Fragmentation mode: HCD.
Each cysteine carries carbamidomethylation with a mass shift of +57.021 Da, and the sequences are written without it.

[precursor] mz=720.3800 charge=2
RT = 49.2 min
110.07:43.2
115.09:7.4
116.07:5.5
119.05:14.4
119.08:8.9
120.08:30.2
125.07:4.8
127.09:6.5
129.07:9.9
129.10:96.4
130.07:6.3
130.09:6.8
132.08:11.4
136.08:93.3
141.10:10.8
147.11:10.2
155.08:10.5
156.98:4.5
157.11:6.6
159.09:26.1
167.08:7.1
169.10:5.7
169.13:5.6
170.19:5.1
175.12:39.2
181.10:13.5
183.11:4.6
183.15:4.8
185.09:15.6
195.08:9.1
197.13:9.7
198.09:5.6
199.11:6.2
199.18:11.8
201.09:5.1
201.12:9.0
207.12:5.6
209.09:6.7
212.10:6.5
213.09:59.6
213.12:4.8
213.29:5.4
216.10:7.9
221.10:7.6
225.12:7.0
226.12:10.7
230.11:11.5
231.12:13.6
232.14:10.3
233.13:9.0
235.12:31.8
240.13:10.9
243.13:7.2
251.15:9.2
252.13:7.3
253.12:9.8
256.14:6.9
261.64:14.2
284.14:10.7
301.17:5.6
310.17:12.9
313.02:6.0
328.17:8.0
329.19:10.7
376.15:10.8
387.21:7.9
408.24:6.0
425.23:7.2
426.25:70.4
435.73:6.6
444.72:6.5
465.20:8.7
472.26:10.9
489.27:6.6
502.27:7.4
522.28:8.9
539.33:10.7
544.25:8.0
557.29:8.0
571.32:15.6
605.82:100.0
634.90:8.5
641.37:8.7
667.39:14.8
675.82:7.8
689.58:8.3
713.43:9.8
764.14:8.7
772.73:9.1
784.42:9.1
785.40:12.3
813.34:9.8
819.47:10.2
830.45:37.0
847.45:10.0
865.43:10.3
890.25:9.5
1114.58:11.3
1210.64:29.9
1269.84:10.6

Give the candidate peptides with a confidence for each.
1. TQPPWYQLPPGR, high, 90%

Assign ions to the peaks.
175.12 -> y1; 232.14 -> y2; 329.19 -> y3; 426.25 -> y4; 539.33 -> y5; 667.39 -> y6; 830.45 -> y7; 557.29 -> y9++; 1210.64 -> y10; 605.82 -> y10++; 230.11 -> b2; 157.11 -> y1-H2O; 408.24 -> y4-H2O; 212.10 -> b2-H2O; 213.09 -> b2-NH3; 252.13 -> internal PPG; 544.25 -> internal PPWY; 785.40 -> internal PPWYQL; 136.08 -> Imm-Y; 159.09 -> Imm-W

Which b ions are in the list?
b2.